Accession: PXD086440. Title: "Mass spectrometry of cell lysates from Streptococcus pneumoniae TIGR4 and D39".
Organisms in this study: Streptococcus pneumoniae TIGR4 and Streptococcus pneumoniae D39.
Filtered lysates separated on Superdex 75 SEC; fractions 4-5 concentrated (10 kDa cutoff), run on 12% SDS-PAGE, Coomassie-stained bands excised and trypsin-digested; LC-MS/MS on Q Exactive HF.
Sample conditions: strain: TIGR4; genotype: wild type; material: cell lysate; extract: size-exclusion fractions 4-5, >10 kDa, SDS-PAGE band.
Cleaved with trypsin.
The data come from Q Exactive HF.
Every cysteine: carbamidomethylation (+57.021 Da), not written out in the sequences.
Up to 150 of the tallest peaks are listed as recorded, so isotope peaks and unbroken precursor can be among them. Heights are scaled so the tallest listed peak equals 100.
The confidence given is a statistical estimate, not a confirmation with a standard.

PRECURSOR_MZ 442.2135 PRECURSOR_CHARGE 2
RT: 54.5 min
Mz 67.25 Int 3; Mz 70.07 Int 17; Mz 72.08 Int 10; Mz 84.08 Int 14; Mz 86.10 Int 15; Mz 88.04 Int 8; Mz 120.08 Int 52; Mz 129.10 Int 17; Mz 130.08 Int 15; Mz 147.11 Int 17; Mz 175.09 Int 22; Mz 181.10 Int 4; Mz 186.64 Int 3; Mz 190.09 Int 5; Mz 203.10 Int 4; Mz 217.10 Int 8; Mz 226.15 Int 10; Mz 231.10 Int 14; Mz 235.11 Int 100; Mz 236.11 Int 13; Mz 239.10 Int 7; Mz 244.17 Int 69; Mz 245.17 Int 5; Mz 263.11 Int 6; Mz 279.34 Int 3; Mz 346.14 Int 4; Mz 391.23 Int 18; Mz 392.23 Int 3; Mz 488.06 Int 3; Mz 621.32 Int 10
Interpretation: DFTEFPK (98%)
PTMs: none | Theoretical neutral mass: 882.4123 Da | Matched intensity: 80% | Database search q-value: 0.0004
Assignments:
  70.07 Imm-P
  84.08 Imm-K-NH3
  88.04 a1
  120.08 Imm-F
  129.10 y1-H2O
  147.11 y1
  203.10 TE-CO internal
  226.15 y2-H2O
  231.10 TE internal
  235.11 a2
  236.11 a2 isotope
  244.17 y2
  245.17 y2 isotope
  263.11 b2
  346.14 b3-H2O
  391.23 y3
  392.23 y3 isotope
  621.32 y5